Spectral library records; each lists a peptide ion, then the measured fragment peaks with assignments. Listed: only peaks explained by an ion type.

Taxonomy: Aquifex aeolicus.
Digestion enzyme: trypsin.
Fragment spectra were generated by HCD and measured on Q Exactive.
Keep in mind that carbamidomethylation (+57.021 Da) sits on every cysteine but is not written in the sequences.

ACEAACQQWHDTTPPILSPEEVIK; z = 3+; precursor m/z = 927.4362
611.358,9999 y11^2+;
1221.707,4680 y11;
1124.661,2622 y10;
1559.604,2519 b13;
232.075,2303 b2;
801.429,1948 y7;
914.519,1849 y8;
361.117,1765 b3;
714.403,1520 y6;
1541.573,1421 b13-H2O;
432.155,1074 b4;
1275.130,1018 y22^2+;
204.080,861 a2;
1175.085,727 y20^2+;
1139.566,659 y19^2+;
562.835,634 y10^2+;
503.194,565 b5;
1027.604,537 y9;
771.304,500 b13-H2O^2+;
211.143,493 int PI;
1458.554,491 b12;
508.312,490 int PPILS;
260.196,478 y2;
308.196,473 int PPI;
421.284,472 int PPIL;
1266.129,424 y22-H2O^2+;
1322.765,389 y12;
1210.590,384 y21^2+;
455.214,381 int PEEV;
183.149,366 int PI-CO;
356.146,338 int PEE;
290.081,334 int CE;
1357.489,298 b11;
1051.042,293 y18-NH3^2+
Match probability: 99%

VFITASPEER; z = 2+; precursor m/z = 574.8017
789.374,9999 y7;
902.458,7162 y8;
219.149,6435 a2;
247.144,5541 b2;
688.327,4367 y6;
617.290,2968 y5;
530.257,1958 y4;
304.162,1062 y2;
175.119,942 y1;
215.140,873 int IT;
233.165,845 int FI-CO;
1049.523,666 y9;
187.144,536 int IT-CO;
513.228,483 y4-NH3;
362.210,477 int FIT;
360.230,468 b3;
261.160,425 int FI;
771.365,380 y7-H2O;
344.197,350 int FIT-H2O;
884.448,344 y8-H2O;
197.129,296 int IT-H2O;
516.262,284 y9-H2O^2+;
442.730,263 y8-H2O^2+;
600.263,204 y5-NH3;
443.267,190 b4-H2O;
461.279,168 b4;
173.092,155 int TA;
599.282,121 y5-H2O;
227.103,120 int PE;
670.318,120 y6-H2O;
356.143,110 int PEE
Match probability: 99%

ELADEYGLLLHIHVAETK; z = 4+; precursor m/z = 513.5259
665.896,9999 y12^2+;
215.139,9706 a2;
248.160,5746 y2;
467.759,5454 y8^2+;
580.843,5375 y10^2+;
684.368,5122 y6;
747.426,4497 y13^2+;
187.071,4494 int AD;
245.077,4460 int DE;
934.508,4404 y8;
524.301,4216 y9^2+;
797.450,4021 y7;
448.239,3056 y4;
243.134,2988 b2;
225.123,2895 b2-H2O;
217.082,2832 int DE-CO;
316.113,2455 int ADE;
251.150,2442 int LH;
199.180,2167 int LL-CO;
637.885,2116 y11^2+ 13C;
159.077,1997 int AD-CO;
284.197,1975 int GLL;
364.235,1969 int LLH;
547.310,1935 y5;
1047.594,1900 y9;
637.386,1877 y11^2+;
411.186,1334 b4-H2O;
223.155,1196 int LH-CO;
227.175,1138 int LL;
296.160,1097 b3-H2O;
171.113,1081 int GL;
811.950,1041 y14^2+;
230.151,998 y2-H2O;
334.177,914 y6-NH3^2+;
377.203,903 y3;
359.193,887 y3-H2O;
802.942,876 y14-H2O^2+;
221.092,835 int YG;
300.155,830 int LAD
Match probability: 99%

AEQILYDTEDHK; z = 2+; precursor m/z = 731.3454
329.147,9999 b3;
907.384,7534 y7;
442.231,3191 b4;
284.172,2824 y2;
744.320,2682 y6;
201.086,2621 b2
Match probability: 99%

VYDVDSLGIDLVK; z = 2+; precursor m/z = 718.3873
235.144,9999 a2;
1173.635,8940 y11;
378.165,7275 b3;
959.539,6996 y9;
644.397,4096 y6;
844.512,3630 y8;
263.139,3161 b2;
1058.608,3154 y10;
474.291,2114 y4;
279.097,1791 int YD;
757.482,1434 y7;
1336.700,1399 y12;
187.108,1180 int DV-CO;
359.264,1062 y3;
399.224,897 int LGID;
246.180,749 y2;
449.239,665 a4;
215.102,625 int DV;
587.375,546 y5;
493.190,543 int YDVD;
286.139,505 int GID;
1155.627,445 y11-H2O;
373.172,427 int DSLG;
251.103,425 int YD-CO;
330.129,414 int DVD;
245.129,377 b2-H2O;
201.123,343 int SL;
941.528,341 y9-H2O;
229.118,317 int ID;
942.519,313 y9-NH3;
185.164,299 int LV-CO;
417.162,298 int DVDS;
477.235,288 b4;
371.228,259 int SLGI;
213.161,246 int LV;
171.113,244 int LG;
592.264,242 b5
Match probability: 99%

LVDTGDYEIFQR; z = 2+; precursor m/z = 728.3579
1243.560,9999 y10;
185.165,9305 a2;
213.160,4385 b2;
1027.482,3996 y8;
175.119,3538 y1;
1128.524,3349 y9;
855.433,3342 y6;
692.374,1811 y5;
563.330,1775 y4;
328.188,1697 b3;
970.455,1378 y7;
450.244,1005 y3;
1225.562,991 y10-H2O
Match probability: 99%